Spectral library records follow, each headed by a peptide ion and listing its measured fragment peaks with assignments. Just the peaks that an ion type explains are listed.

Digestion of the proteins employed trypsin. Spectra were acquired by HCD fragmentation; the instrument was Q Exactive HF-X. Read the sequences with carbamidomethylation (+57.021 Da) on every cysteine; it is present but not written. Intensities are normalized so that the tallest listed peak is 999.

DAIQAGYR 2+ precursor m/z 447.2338
<pre>
(707.393, 251) [y6]
(594.307, 999) [y5]
(577.282, 275) [y5-17]
(466.247, 740) [y4]
(449.219, 31) [y4-17]
(395.209, 257) [y3]
(378.182, 34) [y3-17]
(354.200, 28) [y6^2]
(321.159, 32) [y2-17]
(300.160, 245) [b3]
(272.163, 55) [a3]
(242.153, 228) [internal-IQ]
(187.074, 341) [b2]
(175.121, 136) [y1]
(169.063, 49) [b2-18]
(159.079, 322) [a2]
(158.095, 31) [y1-17]
(136.078, 57) [imm Y]
(101.073, 77) [imm Q]
</pre>
Posterior probability: 0.99

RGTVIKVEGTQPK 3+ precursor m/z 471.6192
<pre>
(886.510, 89) [y8]
(758.417, 328) [y7]
(659.345, 526) [y6]
(655.433, 289) [b6]
(641.334, 82) [y6-18]
(638.412, 35) [b6-17]
(530.301, 362) [y5]
(527.337, 701) [b5]
(499.341, 247) [a5]
(465.942, 82) [prec-17^3]
(465.618, 33) [prec-18^3]
(443.759, 82) [y8^2]
(442.278, 48) [b8^2]
(416.183, 50) [internal-EGTQ]
(414.252, 329) [b4]
(386.257, 77) [a4]
(379.710, 53) [y7^2]
(377.754, 180) [b7^2]
(368.750, 178) [b7-18^2]
(355.201, 38) [y3-17]
(244.169, 379) [y2]
(242.189, 31) [internal-IK]
(229.122, 96) [internal-VE]
(226.158, 80) [y2-18]
(201.126, 96) [internal-TV]
(159.078, 45) [internal-GT]
(147.115, 128) [y1]
(131.084, 53) [internal-GT-28]
(130.088, 36) [y1-17]
(129.115, 66) [a1]
(129.104, 999) [y1-18]
(102.057, 70) [imm E]
(101.073, 56) [imm Q]
</pre>
Posterior probability: 0.99

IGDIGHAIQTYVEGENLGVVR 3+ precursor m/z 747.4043
<pre>
(1268.677, 96) [b12]
(1234.662, 75) [y11]
(1169.612, 205) [b11]
(1151.596, 124) [b11-18]
(1071.594, 448) [y10]
(1006.543, 273) [b10]
(988.533, 229) [b10-18]
(972.523, 999) [y9]
(954.511, 104) [y9-18]
(905.496, 217) [b9]
(843.479, 972) [y8]
(826.457, 54) [y8-17]
(786.456, 157) [y7]
(777.434, 173) [b8]
(657.413, 269) [y6]
(593.310, 64) [b6]
(585.312, 70) [b11^2]
(576.304, 163) [b11-18^2]
(543.369, 157) [y5]
(503.776, 191) [b10^2]
(494.770, 274) [b10-18^2]
(453.253, 77) [b9^2]
(430.283, 488) [y4]
(373.260, 71) [y3]
(316.117, 69) [internal-EGE]
(286.144, 221) [b3]
(274.191, 163) [y2]
(265.122, 70) [internal-TY]
(237.127, 97) [internal-TY-28]
(229.121, 100) [internal-DI]
(201.126, 80) [internal-DI-28]
(175.121, 179) [y1]
(136.078, 867) [imm Y]
(102.057, 57) [imm E]
(101.073, 72) [imm Q]
</pre>
Posterior probability: 0.99